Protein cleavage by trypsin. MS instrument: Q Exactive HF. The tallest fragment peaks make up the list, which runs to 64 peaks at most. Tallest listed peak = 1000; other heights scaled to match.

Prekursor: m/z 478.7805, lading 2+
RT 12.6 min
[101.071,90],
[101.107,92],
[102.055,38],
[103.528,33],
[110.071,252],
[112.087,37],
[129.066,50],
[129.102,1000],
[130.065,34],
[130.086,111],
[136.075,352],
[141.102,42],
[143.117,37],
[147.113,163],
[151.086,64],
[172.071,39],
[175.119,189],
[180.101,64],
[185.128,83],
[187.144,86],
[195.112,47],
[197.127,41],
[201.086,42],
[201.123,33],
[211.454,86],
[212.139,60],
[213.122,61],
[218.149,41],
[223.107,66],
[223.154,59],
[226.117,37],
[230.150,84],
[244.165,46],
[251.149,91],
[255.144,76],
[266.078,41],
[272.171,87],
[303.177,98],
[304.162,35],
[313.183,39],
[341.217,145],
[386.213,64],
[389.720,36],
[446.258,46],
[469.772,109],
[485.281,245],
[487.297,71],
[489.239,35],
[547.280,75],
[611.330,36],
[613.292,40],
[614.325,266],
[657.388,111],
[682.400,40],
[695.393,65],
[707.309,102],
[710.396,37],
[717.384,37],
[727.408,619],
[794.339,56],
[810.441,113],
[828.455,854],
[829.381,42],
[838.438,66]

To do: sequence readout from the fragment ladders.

Precursor: m/z 478.7805; charge: 2+; neutral mass: 955.546 Da.

y ladder, read from the C-terminal end, beginning with water plus a proton (19.018):
y1 175.119: +156.101 = R
y2 272.171: +97.052 = P
y3 386.213: +114.042 = N
y4 485.281: +99.068 = V
y5 614.325: +129.044 = E
y6 727.408: +113.083 = L/I
y7 828.455: +101.047 = T
Step from the last y ion to MH+: 128.10 = K

The matched peptide reads KTLEVNPR and has a calculated mass of 955.545 Da. The masses do not tell L from I, so that choice is not read from the ladders.

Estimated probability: 99%
Labelled peaks: 101.107 [a1] | 102.055 [immonium E] | 112.087 [immonium R-NH3] | 175.119 [y1] | 212.139 [b2-H2O] | 213.122 [b2-NH3] | 230.150 [b2] | 255.144 [y2-NH3] | 272.171 [y2] | 386.213 [y3] | 469.772 [parent-H2O²⁺] | 485.281 [y4] | 614.325 [y5] | 727.408 [y6] | 810.441 [y7-H2O] | 828.455 [y7]